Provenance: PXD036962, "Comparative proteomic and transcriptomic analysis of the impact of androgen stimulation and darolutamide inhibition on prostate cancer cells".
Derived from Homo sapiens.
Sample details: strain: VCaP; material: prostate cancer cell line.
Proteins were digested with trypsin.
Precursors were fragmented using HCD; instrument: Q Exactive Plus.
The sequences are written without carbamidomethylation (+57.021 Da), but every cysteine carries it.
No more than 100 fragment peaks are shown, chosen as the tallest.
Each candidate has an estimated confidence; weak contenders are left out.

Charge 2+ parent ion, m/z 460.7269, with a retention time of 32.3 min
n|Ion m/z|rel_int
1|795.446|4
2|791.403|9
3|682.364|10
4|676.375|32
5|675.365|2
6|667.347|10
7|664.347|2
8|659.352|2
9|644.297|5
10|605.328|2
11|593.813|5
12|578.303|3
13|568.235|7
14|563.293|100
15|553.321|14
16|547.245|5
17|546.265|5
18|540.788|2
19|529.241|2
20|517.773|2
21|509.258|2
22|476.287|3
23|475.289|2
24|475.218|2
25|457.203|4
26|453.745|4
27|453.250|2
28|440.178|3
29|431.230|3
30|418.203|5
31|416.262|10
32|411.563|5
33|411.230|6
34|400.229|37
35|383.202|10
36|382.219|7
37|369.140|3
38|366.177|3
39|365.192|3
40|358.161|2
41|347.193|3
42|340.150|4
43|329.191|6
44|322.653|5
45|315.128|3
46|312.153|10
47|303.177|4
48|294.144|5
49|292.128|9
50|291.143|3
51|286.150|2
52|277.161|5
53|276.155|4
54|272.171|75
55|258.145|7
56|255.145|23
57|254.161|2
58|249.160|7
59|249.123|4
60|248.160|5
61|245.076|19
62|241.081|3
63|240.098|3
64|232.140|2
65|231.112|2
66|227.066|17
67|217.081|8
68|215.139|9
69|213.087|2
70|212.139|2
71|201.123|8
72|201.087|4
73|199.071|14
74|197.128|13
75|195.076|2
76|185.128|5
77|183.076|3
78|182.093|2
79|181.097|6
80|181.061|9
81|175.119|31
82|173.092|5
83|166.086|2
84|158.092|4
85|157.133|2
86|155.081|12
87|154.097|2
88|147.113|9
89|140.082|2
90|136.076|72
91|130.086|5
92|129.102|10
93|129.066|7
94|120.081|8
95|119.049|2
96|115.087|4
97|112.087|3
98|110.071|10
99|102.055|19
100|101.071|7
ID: EDIYQPR
Conf.: 99%
Other possibilities: nothing close
Molecular formula: C40H61N11O14
Monoisotopic mass: 919.4399 Da
Mass error: -0.8 ppm
Explained intensity: 57%
Bond coverage: 6 of 6
Species: Bos taurus
Termini: one end was not made by the enzyme
Peak assignments:
175.119 → y1
272.171 → y2
400.229 → y3
563.293 → y4
676.375 → y5
791.403 → y6
245.076 → b2
358.161 → b3
158.092 → y1-NH3
254.161 → y2-H2O
255.145 → y2-NH3
382.219 → y3-H2O
383.202 → y3-NH3
546.265 → y4-NH3
659.352 → y5-NH3
227.066 → b2-H2O
340.150 → b3-H2O
102.055 → a1
217.081 → a2
292.128 → internal-YQ
101.071 → Q immonium
112.087 → R-NH3 immonium
136.076 → Y immonium